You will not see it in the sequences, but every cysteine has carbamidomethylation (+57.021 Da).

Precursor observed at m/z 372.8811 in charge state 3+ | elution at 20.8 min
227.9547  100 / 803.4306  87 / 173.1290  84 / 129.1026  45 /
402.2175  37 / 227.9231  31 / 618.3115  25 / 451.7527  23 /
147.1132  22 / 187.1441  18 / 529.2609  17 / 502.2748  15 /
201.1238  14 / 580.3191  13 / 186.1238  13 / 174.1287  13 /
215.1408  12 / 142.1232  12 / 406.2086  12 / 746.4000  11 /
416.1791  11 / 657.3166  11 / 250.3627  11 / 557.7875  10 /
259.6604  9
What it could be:
1) ITVGKDDIQK (0.99)
Modifications: none; Molecular formula: C48H85N13O17; Calculated mass: 1115.6186 Da; Error: +2.5 ppm; Explained intensity: 47%; Bonds covered: 6 of 9; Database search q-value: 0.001; Protein: Myosin-10 (Myh11, A0AAX6PPR7)
Fragment ions: 803.4306 [y7]; 129.1026 [y1-H2O]; 402.2175 [y7^2]; 618.3115 [y5]; 451.7527 [y8^2]; 147.1132 [y1]; 187.1441 [a2]; 502.2748 [y9^2]; 215.1408 [b2]; 746.4000 [y6]; 416.1791 [internal-GKDD]

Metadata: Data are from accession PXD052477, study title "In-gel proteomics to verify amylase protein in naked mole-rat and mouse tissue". Species listed for the study: Mus musculus and Heterocephalus glaber. The study asks how naked mole-rat hearts handle glycogen under anoxia and whether amylase protein is present in naked mole-rat and mouse organs. Heart, liver and brain homogenates from both species were separated by SDS-PAGE, and bands in the expected amylase size ranges were excised and analysed by proteomics to verify amylase. Sample details: extract: in-gel tryptic digest. Proteins were digested with trypsin. Recorded with HCD fragmentation (instrument: Orbitrap Exploris 480).